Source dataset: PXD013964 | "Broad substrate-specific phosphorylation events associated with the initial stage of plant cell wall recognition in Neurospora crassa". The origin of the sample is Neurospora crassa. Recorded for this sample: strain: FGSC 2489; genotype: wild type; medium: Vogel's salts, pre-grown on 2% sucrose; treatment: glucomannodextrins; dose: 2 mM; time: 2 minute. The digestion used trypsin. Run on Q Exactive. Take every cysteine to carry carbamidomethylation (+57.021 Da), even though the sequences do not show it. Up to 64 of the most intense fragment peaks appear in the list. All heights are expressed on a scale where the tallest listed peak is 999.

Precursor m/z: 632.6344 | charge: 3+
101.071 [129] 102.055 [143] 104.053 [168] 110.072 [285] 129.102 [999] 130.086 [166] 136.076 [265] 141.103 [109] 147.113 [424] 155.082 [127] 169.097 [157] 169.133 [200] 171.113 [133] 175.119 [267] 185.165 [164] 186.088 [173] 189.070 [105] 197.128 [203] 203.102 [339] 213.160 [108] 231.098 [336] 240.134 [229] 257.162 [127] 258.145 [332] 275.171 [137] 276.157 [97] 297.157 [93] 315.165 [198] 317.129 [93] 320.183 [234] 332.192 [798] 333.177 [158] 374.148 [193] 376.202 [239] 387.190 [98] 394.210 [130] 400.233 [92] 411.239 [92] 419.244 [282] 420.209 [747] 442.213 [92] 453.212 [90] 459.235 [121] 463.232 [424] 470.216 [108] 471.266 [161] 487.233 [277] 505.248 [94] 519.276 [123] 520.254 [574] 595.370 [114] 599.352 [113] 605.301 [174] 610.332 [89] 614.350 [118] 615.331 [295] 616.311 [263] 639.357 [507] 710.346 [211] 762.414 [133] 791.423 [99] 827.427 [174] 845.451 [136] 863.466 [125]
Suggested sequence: TETPVVEEAETPAHEEK
How sure: good, 90%
Chemical formula: C80H126N20O33
Explained intensity: 25%
Bonds covered: 5 of 16
Protein: Uncharacterized protein (NCU01283, V5IP60)
Position in protein: 428-444
Species: Neurospora crassa
Order taken from the database: T1-E2, T3-T11, P12-H14
Marked peaks: y1 +K at 147.113, y2 +E at 276.157, y3++ +E at 203.102, y6 +PAH at 710.346, b2 +TE at 231.098, y1-H2O at 129.102, y1-NH3 at 130.086, y2-H2O at 258.145, y3-H2O at 387.190, immonium E at 102.055, immonium H at 110.072